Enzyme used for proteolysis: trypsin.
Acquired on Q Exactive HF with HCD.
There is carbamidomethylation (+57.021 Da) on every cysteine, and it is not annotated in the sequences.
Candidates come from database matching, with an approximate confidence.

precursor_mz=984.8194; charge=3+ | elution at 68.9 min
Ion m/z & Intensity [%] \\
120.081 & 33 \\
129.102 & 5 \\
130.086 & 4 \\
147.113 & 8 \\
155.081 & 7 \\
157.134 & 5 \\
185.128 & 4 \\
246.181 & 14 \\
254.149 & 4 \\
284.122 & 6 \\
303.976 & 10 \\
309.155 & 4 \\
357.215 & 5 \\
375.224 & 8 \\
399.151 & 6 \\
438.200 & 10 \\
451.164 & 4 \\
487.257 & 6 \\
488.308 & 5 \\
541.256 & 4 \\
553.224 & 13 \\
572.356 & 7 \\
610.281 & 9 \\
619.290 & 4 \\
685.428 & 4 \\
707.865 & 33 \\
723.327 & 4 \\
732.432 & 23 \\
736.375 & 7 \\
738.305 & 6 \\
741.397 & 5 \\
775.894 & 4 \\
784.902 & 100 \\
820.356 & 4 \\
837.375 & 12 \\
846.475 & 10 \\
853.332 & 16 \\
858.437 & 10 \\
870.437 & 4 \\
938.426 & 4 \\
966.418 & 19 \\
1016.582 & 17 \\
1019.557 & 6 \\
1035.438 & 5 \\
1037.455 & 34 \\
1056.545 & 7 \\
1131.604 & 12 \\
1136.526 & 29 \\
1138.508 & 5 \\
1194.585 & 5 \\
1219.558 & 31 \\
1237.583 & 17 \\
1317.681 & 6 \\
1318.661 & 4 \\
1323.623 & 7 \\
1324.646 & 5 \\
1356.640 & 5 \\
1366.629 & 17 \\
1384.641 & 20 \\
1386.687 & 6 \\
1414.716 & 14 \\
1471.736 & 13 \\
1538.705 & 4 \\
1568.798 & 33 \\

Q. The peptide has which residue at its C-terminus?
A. It is lysine (K).

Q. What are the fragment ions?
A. y1 at 147.113 | y2 at 246.181 | y3 at 375.224 | y4 at 488.308 | y6 at 732.432 | y7 at 846.475 | y9 at 1016.582 | y10 at 1131.604 | y12 at 1317.681 | y13 at 1414.716 | y13 2+ at 707.865 | y14 at 1471.736 | y14 2+ at 736.375 | y15 at 1568.798 | y15 2+ at 784.902 | y16 2+ at 858.437 | b2 at 185.128 | b7 at 738.305 | b8 at 853.332 | b9 at 966.418 | b10 at 1037.455 | b11 at 1136.526 | b12 at 1237.583 | b12 2+ at 619.290 | b13 at 1384.641 | b15 at 1538.705 | y1-H2O at 129.102 | y1-NH3 at 130.086 | y3-H2O at 357.215 | y15-H2O 2+ at 775.894 | b12-H2O at 1219.558 | b12-H2O 2+ at 610.281 | b13-H2O at 1366.629 | a2 at 157.134 | a9 at 938.426 | a13 at 1356.640 | int(PG) at 155.081 | int(PGE) at 284.122 | int(PGPG) at 309.155 | int(PGED) at 399.151 | int(PGPGE) at 438.200 | int(PFLE) at 487.257 | int(PGPGED) at 553.224 | imm(F) at 120.081

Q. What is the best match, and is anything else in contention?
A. ALDEN(+0.98)GHDLAVTFPGPGEDGLNPFLEVK
Reliability: good
Close rivals: none

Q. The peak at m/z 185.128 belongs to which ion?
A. m/z 185.128 corresponds to b2, i.e. the first 2 residues (AL), charge 1+.

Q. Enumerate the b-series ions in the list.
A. b2, b7, b8, b9, b10, b11, b12, b13 and b15.

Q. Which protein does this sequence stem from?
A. Growth/differentiation factor 8 (MSTN, O14793), residues 229 to 256.